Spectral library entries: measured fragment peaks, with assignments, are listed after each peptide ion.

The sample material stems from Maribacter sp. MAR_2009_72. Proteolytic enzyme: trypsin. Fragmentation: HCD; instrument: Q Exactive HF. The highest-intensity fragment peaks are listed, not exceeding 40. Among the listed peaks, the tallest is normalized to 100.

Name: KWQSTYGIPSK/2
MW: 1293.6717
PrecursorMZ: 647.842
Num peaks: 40
110.07 9
129.10 74 y1-H2O
130.09 9 y1-NH3
136.07 23 Y immonium
147.11 32 y1
159.09 17 W immonium
175.12 11
185.09 7 int PS
213.39 6
216.13 6 y2-H2O
234.14 19 y2
235.14 7
239.15 8
243.11 7
258.14 7
260.20 10
269.09 7
270.16 6
289.16 12
298.15 11 b2-NH3
303.20 11
313.18 12 y3-H2O
331.20 100 y3
389.14 19
406.21 7
432.24 9
474.22 10
487.22 10
630.32 12
851.39 7 b7
852.43 15 y8
939.43 6
946.46 6 b8-H2O
947.45 6 b8-NH3
963.47 8 y9-NH3
964.49 23 b8
965.48 11
980.49 14 y9
1166.56 12 y10
1167.55 7
Posterior probability: 99%